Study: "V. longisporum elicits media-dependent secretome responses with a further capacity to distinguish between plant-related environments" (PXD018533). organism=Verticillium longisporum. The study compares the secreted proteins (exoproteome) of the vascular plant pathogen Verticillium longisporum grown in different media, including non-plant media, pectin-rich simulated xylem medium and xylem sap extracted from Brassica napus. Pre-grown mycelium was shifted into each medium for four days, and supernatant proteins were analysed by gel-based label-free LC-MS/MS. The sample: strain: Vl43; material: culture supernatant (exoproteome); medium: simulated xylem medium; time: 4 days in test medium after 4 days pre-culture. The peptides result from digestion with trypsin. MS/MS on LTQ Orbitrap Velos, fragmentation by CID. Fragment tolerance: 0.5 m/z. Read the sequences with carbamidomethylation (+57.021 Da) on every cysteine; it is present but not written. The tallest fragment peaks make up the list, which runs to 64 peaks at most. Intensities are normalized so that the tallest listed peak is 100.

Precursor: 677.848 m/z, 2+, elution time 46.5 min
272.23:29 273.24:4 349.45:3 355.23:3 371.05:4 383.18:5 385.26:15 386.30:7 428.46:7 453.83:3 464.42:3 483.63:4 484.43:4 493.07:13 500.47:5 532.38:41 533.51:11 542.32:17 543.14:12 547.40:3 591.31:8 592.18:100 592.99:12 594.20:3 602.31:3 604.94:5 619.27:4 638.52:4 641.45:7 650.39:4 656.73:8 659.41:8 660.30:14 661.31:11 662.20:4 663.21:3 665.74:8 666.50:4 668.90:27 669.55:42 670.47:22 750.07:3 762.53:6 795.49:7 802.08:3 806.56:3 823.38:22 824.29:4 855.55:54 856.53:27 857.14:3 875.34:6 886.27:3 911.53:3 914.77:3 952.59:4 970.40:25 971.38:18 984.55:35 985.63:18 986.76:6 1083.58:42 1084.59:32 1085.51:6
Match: GDVVEWHFLPR [very high, 99%]
Modifications: none
Molecular formula: C64H91N17O16
Calculated mass: 1353.6830 Da
Matched intensity: 64%
Bond coverage: 6 of 10
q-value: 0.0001
Neutral mass: 1353.681 Da
Peak identities:
272.23 29 y2 or b3
273.24 4 none
349.45 3 none
355.23 3 none
371.05 4 none
383.18 5 none
385.26 15 y3
386.30 7 none
428.46 7 none
453.83 3 none
464.42 3 none
483.63 4 none
484.43 4 none
493.07 13 y7^2
500.47 5 none
532.38 41 y4
533.51 11 y4+i
542.32 17 y8^2 or b9^2
543.14 12 none
547.40 3 none
591.31 8 none
592.18 100 y9^2
592.99 12 none
594.20 3 none
602.31 3 none
604.94 5 none
619.27 4 none
638.52 4 none
641.45 7 none
650.39 4 none
656.73 8 none
659.41 8 none
660.30 14 none
661.31 11 none
662.20 4 none
663.21 3 none
665.74 8 none
666.50 4 none
668.90 27 p-H2O^2
669.55 42 none
670.47 22 none
750.07 3 none
762.53 6 none
795.49 7 none
802.08 3 none
806.56 3 none
823.38 22 b7
824.29 4 b7+i
855.55 54 y6
856.53 27 y6+i
857.14 3 none
875.34 6 none
886.27 3 none
911.53 3 none
914.77 3 none
952.59 4 none
970.40 25 b8
971.38 18 b8+i
984.55 35 y7
985.63 18 y7+i
986.76 6 none
1083.58 42 y8
1084.59 32 y8+i
1085.51 6 none